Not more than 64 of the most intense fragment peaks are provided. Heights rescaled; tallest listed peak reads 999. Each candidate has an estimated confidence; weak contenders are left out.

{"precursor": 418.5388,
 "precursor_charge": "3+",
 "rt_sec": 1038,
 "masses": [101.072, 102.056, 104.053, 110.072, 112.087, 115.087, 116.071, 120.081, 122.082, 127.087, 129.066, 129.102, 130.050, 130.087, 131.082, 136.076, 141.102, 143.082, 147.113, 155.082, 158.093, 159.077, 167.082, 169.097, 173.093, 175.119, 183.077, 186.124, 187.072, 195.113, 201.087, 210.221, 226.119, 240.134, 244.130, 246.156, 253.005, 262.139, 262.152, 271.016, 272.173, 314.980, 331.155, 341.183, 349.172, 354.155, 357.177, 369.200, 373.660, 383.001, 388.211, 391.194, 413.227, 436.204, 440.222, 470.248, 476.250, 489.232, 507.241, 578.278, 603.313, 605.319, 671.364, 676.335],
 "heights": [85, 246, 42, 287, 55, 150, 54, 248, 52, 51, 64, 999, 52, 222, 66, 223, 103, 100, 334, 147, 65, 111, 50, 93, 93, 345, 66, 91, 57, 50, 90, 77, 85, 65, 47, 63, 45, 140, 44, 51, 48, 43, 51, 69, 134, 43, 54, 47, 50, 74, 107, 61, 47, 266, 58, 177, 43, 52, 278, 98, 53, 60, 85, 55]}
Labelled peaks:
147.113  y1 +K
262.139  y2 +D
349.172  y3 +S
436.204  y4 +S
507.241  y5 +A
578.278  y6 +A
476.250  b4
676.335  b6 +EA
129.102  y1-H2O
130.087  y1-NH3
244.130  y2-H2O
489.232  y5-H2O
102.056  imm E
120.081  imm F
Candidate peptides:
1. FKEAEAAASSDK [high]
Molecular formula: C53H84N14O21
Calculated mass: 1252.5935 Da
Matched intensity: 43%
Bond coverage: 7 of 11
Order not fixed by the main ion series: F1-A4, E5-A6

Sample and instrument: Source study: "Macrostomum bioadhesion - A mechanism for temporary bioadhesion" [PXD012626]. Sample source (organism): Macrostomum lignano. Sample details: strain: DV1. Enzymatic digestion was performed using trypsin. Acquired on Q Exactive with HCD.